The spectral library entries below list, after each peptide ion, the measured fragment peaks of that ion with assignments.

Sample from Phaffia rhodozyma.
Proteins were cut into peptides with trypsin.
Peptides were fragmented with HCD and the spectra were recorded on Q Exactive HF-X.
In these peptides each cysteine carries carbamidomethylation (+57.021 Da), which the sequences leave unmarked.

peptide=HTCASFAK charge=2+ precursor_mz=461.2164
110.072	999	imm(H)
115.050	35	?
115.087	37	?
115.309	40	?
116.071	33	?
120.081	259	imm(F)
127.087	53	?
129.066	33	?
129.102	539	y1-H2O
130.086	321	y1-NH3
136.076	331	?
138.066	34	?
141.102	36	?
143.118	39	?
147.113	477	y1
155.081	134	?
156.077	62	?
158.092	50	?
166.097	83	?
167.055	50	?
171.076	41	?
174.055	32	?
175.119	227	?
185.129	35	?
187.108	106	?
187.144	37	?
189.087	70	?
193.108	33	?
195.088	93	?
200.102	47	?
200.139	55	y2-H2O
201.123	38	y2-NH3
203.103	47	?
204.134	80	?
211.119	60	a2
218.093	44	?
218.150	230	y2
226.155	35	?
233.128	117	?
234.145	44	?
239.114	286	b2
244.129	36	?
246.181	52	?
261.124	64	?
270.105	48	b5-H2O++
271.140	44	?
286.140	67	?
287.135	51	?
294.901	35	?
302.145	152	?
319.107	39	int CAS
352.695	35	?
359.028	170	?
365.218	116	y3
366.692	76	?
372.188	40	?
379.680	825	?
379.708	34	?
390.198	87	?
412.128	34	?
419.209	61	?
426.209	73	?
429.088	67	?
443.234	96	?
444.220	150	?
452.211	490	precursor-H2O++
452.250	70	y4
470.182	48	b4
490.237	55	?
523.287	60	y5
539.202	154	b5-H2O
547.258	62	?
549.212	40	?
557.212	123	b5
563.255	34	?
577.323	36	?
577.521	35	?
578.306	39	?
592.307	32	?
604.279	196	?
635.327	127	?
658.275	44	?
661.301	673	?
668.260	51	?
676.287	61	a6
683.317	190	y6
686.272	200	b6-H2O
690.357	48	?
704.282	120	b6
712.593	33	?
712.871	40	?
717.332	63	?
729.313	75	?
747.322	60	a7
757.310	108	b7-H2O
758.362	90	?
775.319	98	b7
784.365	307	y7
794.351	92	?
902.428	41	?
Confidence: 0.99

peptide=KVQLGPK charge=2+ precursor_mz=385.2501
110.072	258	?
119.421	11	?
120.081	20	?
127.087	20	int GP-CO
129.102	671	y1-H2O
130.086	40	y1-NH3
131.063	11	?
136.087	13	?
138.066	15	?
141.102	19	?
143.118	12	?
147.113	93	y1
155.082	30	int GP
158.092	14	?
159.077	14	?
164.082	17	?
166.061	16	?
175.119	59	?
183.149	208	?
195.113	12	?
197.103	16	?
200.176	16	a2
205.097	26	?
208.072	19	?
210.160	34	b2-H2O
211.144	69	b2-NH3
212.118	11	?
212.139	15	?
221.128	19	?
223.156	13	?
225.044	20	?
225.098	96	?
225.124	13	?
225.750	12	?
226.155	93	b4-H2O++
227.139	15	y2-NH3
228.134	47	int VQ
228.170	35	b2
239.095	14	?
242.150	31	int QL
244.165	238	y2
248.139	20	?
257.140	153	?
262.663	11	?
269.150	13	?
277.604	13	?
283.156	12	?
283.176	31	y3-H2O
285.116	11	?
285.134	383	?
285.153	11	?
299.171	33	int QLG
301.187	310	y3
311.150	32	?
324.145	601	?
328.169	13	?
338.182	11	?
338.219	20	b3-H2O
339.204	56	b3-NH3
341.216	45	int VQL
342.156	288	?
353.109	14	?
356.229	35	b3
367.732	19	?
368.224	29	?
376.737	797	precursor-NH3++
379.225	20	?
379.556	11	?
393.212	11	?
396.224	15	int QLGP
398.240	16	int VQLG
414.271	252	y4
424.293	12	?
430.277	38	?
431.280	52	?
441.319	13	a4
452.287	19	b4-NH3
469.314	24	b4
474.230	40	?
481.313	19	?
493.280	13	?
497.179	18	?
498.340	17	a5
506.310	12	?
507.293	13	?
508.324	15	b5-H2O
509.309	75	b5-NH3
524.319	133	?
525.302	219	y5-NH3
526.340	95	b5
527.333	41	?
542.330	451	y5
544.364	85	?
606.361	17	b6-NH3
610.262	11	?
623.387	27	b6
624.374	20	y6-NH3
641.398	999	y6
651.383	72	?
667.284	15	?
Confidence: 0.99

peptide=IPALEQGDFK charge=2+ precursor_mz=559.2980
110.071	62	?
119.082	663	?
120.081	404	imm(F)
129.102	182	y1-H2O
130.086	75	y1-NH3
136.076	215	?
141.066	80	?
141.102	169	?
143.118	51	?
147.113	165	y1
169.097	235	?
171.112	62	?
173.128	54	?
175.118	83	?
183.149	117	a2
186.087	115	?
186.124	98	?
187.144	682	?
191.117	85	?
195.076	335	?
198.087	61	?
199.180	695	?
201.123	51	?
202.118	52	?
211.144	69	b2
212.103	95	?
213.087	61	?
214.118	81	?
215.139	208	?
217.372	56	?
219.112	74	?
227.175	253	?
230.113	689	?
232.140	264	?
233.165	73	?
235.107	75	?
242.150	104	?
243.109	81	?
243.134	87	?
251.150	50	?
258.144	72	?
261.159	52	?
270.108	75	?
282.119	76	?
282.181	106	b3
283.143	104	?
287.135	396	?
294.181	281	y2
329.181	94	?
333.176	232	?
347.167	68	?
353.181	55	?
362.182	103	?
372.224	69	?
390.176	53	?
395.203	126	?
411.223	64	?
424.254	69	?
435.742	86	?
446.261	145	?
464.739	49	?
476.210	115	?
480.248	48	?
494.272	106	?
499.289	165	?
502.755	580	y9++
508.760	48	?
532.287	62	?
533.293	408	?
589.294	144	?
591.292	49	?
594.287	63	y5
628.309	80	?
646.377	232	?
670.345	67	?
695.344	64	?
701.382	80	?
704.376	52	?
711.328	134	?
717.349	126	?
717.414	561	?
718.341	63	?
723.331	124	y6
727.377	87	?
773.433	81	?
775.411	57	?
808.427	61	?
830.497	140	?
836.414	223	y7
870.480	109	?
884.444	51	?
887.519	999	?
890.460	57	?
902.472	135	?
904.453	135	?
907.450	300	y8
998.551	107	?
1004.502	168	y9
1016.506	50	?
1028.545	48	?
Confidence: 0.99

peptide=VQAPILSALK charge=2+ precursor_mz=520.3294
110.072	22	?
117.102	246	?
120.081	44	?
129.102	37	y1-H2O
130.086	15	y1-NH3
133.086	32	?
136.076	16	?
141.102	37	?
147.113	43	y1
149.045	123	?
150.044	25	?
155.081	21	?
157.133	20	?
159.092	32	?
167.055	401	?
168.054	95	?
169.097	24	?
172.108	33	?
173.128	24	?
175.119	44	?
177.112	26	?
182.092	32	?
183.113	18	?
183.149	65	?
194.081	64	?
200.104	43	?
200.140	44	a2
201.123	15	?
211.108	239	b2-NH3
211.144	55	?
221.084	17	?
223.064	54	?
225.042	31	?
225.724	15	?
228.134	765	b2
229.154	37	?
239.095	105	?
239.114	15	?
240.095	64	?
254.150	23	int LSA-H2O
260.196	24	y2
272.160	24	int LSA
281.051	81	?
282.051	87	?
282.145	24	b3-NH3
282.180	39	int API
295.012	18	?
299.061	891	?
299.171	186	b3
300.062	999	?
324.228	57	int PIL
331.234	37	y3
341.892	15	?
342.071	18	?
344.976	147	?
345.976	233	?
351.202	34	?
359.028	91	?
360.028	168	?
369.215	16	?
371.247	132	y7++
393.213	26	?
393.249	24	?
395.266	29	int APIL
401.457	17	?
411.259	28	int PILS
415.036	70	?
416.036	301	?
418.266	145	y4
422.239	24	?
444.293	26	?
454.303	15	?
461.789	72	y9-H2O++
464.286	51	?
477.767	21	?
482.297	85	int PILSA
531.349	130	y5
535.323	56	?
553.333	52	?
567.388	15	?
577.376	16	?
595.380	50	int PILSAL
638.425	18	?
644.434	45	y6
648.407	15	?
666.418	34	?
686.426	15	?
712.673	17	?
713.693	17	?
714.477	16	?
738.443	25	?
739.446	34	?
741.486	534	y7
794.510	18	y8-H2O
812.524	565	y8
902.925	19	?
904.037	16	?
904.379	19	?
923.556	95	y9-NH3
940.584	19	y9
Confidence: 0.99